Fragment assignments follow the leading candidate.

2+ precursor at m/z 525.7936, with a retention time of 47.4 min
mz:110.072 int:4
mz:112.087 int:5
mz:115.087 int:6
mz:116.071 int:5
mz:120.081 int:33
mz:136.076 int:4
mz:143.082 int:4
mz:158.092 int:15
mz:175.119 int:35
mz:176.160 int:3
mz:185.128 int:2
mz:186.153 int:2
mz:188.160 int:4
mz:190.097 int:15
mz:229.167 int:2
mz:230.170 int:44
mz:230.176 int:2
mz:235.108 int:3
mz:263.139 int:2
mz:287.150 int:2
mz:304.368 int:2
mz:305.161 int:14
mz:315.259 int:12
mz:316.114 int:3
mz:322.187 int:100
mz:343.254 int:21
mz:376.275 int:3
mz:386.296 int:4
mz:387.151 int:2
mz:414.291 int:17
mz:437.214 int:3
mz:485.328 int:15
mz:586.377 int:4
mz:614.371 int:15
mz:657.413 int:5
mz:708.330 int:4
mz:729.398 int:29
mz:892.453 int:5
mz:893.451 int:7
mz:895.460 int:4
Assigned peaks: Imm-R-NH3 (112.087), int(AA-CO) (115.087), Imm-F (120.081), int(AA) (143.082), y1-NH3 (158.092), y1 (175.119), tag ion (230.170), y2-NH3 (305.161), a1 (315.259), int(AED) (316.114), y2 (322.187), b1 (343.254), a2 (386.296), int(AAED) (387.151), b2 (414.291), y3 (437.214), b3 (485.328), a4 (586.377), b4 (614.371), y6 (708.330), b5 (729.398)
Hits: {"(tmt)-LAAEDFR": "near certain, 99%"}
Mods: a TMT 6/10/11-plex tag on the N-terminus | Chemical formula: C44[13C]4H76N11[15N]O14 | Monoisotopic mass: 1049.5708 Da | Share of listed intensity explained: 83% | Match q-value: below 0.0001 | Measured neutral mass: 1049.573 Da

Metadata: The material is from Homo sapiens. Human cells were infected with SARS-CoV-2 and their proteome and translatome were profiled at 2, 6, 10 and 24 hours after infection. Samples were multiplexed with TMT labelling, with a bridge channel of control sample, and the pooled multiplex was fractionated by high-pH reversed-phase chromatography. Sample conditions: run type: fraction series; material: cells; fraction: 2. Enzyme: trypsin. The peptide ions were fragmented by HCD; the mass spectrometer was Q Exactive HF.